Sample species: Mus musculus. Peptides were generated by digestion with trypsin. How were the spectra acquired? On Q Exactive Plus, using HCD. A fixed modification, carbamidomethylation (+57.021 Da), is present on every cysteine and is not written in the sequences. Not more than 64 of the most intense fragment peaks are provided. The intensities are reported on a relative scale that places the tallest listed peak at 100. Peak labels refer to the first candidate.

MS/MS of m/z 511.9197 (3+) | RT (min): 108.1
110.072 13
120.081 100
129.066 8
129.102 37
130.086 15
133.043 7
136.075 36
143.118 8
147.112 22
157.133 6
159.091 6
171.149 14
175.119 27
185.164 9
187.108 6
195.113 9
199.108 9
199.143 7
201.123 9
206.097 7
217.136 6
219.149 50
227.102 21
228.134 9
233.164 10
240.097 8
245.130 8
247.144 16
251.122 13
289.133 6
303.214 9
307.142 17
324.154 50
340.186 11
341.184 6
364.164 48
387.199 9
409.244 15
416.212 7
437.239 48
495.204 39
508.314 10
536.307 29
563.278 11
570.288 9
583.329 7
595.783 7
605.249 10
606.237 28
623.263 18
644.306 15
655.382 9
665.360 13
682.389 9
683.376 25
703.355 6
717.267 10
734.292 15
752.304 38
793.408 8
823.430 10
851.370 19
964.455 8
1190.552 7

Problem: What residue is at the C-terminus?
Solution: The residue is lysine (K).

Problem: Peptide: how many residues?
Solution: 13 residues in total.

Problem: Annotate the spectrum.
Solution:
ion	m/z
y1 +K	147.112
y2 +C	307.142
y3 +G	364.164
y4 +M	495.204
y5 +Q	623.263
y6 +E	752.304
y7 +V	851.370
y8 +I	964.455
y10 +PE	1190.552
y10²⁺	595.783
y11²⁺ +P	644.306
b2 +VF	247.144
b5 +PPE	570.288
b6 +I	683.376
y1-H2O	129.102
y1-NH3	130.086
y2-H2O	289.133
y5-NH3	606.237
y6-H2O	734.292
b6-H2O	665.360
a2	219.149
a6	655.382
internal PP	195.113
internal PE-CO	199.108
internal PE	227.102
internal FP	245.130
internal PPE	324.154
internal PEI	340.186
internal PPEI	437.239
internal PPEIV	536.307
imm F	120.081
imm C(cam)	133.043

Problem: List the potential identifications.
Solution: VFPPEIVEQMGCK (confidence 0.99)

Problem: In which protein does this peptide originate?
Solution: Vesicle-fusing ATPase (Nsf, P46460), residues 239 to 251.

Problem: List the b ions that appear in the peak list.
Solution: b2, b5 and b6.

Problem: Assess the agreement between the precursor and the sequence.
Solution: Error in ppm: +0.4 (calculated m/z 511.9195).

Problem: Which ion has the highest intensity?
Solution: The ion at m/z 120.081 is imm F, corresponding to the immonium ion of phenylalanine.